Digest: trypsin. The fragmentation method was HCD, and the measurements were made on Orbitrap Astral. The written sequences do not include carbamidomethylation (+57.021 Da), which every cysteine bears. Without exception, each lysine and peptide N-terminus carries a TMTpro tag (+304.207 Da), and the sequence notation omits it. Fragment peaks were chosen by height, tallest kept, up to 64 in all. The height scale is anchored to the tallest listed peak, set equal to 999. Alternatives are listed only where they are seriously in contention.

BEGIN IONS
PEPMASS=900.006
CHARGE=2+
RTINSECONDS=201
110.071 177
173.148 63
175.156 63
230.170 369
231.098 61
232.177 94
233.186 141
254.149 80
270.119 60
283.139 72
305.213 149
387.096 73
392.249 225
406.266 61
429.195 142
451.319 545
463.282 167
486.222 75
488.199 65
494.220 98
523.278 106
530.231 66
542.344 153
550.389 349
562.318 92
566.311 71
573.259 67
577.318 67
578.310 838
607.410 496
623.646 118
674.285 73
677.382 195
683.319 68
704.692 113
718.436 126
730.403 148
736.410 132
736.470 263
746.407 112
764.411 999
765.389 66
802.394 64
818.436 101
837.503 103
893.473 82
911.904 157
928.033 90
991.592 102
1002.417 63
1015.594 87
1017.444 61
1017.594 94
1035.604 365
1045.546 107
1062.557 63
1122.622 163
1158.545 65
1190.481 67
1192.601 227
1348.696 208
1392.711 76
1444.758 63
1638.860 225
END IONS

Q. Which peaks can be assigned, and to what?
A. [(764.411, "b5"), (578.310, "b3"), (451.319, "y1"), (607.410, "y3"), (1035.604, "y7"), (550.389, "y2"), (1192.601, "b9"), (392.249, "b1"), (1348.696, "b11"), (677.382, "b4"), (463.282, "b2"), (1122.622, "y8"), (305.213, "whole tag"), (429.195, "internal PTTE"), (718.436, "y4-H2O"), (746.407, "b5-H2O"), (1045.546, "b8-H2O"), (837.503, "y5"), (1017.594, "y7-H2O"), (486.222, "internal PTTEG"), (231.098, "internal TE")]

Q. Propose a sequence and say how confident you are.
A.
  SADVSPTTEGVK (prob. 99%)

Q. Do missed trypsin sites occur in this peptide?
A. No, none.

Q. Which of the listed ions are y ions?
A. y1, y2, y3, y5, y7 and y8.